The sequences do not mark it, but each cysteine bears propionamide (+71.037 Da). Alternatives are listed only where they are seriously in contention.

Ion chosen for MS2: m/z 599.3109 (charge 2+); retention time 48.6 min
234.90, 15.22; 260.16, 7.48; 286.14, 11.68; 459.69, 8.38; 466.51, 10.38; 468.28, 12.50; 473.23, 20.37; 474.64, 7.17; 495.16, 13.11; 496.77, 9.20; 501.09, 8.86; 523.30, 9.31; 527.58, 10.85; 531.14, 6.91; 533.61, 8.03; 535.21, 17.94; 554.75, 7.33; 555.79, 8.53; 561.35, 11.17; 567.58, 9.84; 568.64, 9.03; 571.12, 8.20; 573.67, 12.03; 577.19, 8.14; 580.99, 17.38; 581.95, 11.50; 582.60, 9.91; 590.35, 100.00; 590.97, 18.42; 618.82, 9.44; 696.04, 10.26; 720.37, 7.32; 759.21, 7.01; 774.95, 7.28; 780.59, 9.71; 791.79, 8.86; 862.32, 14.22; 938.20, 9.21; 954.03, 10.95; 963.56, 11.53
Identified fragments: y_8 862.32; y_9 +T 963.56; b_2 +YA 234.90; b_7 720.37; p-H2O(2+) 590.35
Sequence: YATGDVIYAPK
Confidence: very high, 99%
Mods: none | Molecular formula: C56H84N12O17 | Calculated monoisotopic mass: 1196.6077 Da | Error: -0.4 ppm | Backbone bonds with an ion: 3 of 10 | Source protein: Uncharacterized protein (CPZ25_017540, A0A4P9CDN0) | Organism: Eubacterium maltosivorans | Precursor neutral mass: 1196.607 Da | Stretches of unproven order: Y1-A2, G4-I7, Y8-K11

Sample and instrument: The sample material stems from Eubacterium maltosivorans. Experimental condition: material: cells; time: late exponential phase. Digestion: trypsin. MS2 spectra: CID, acquired on LTQ Orbitrap. Expect fragment mass errors of up to 0.5 m/z.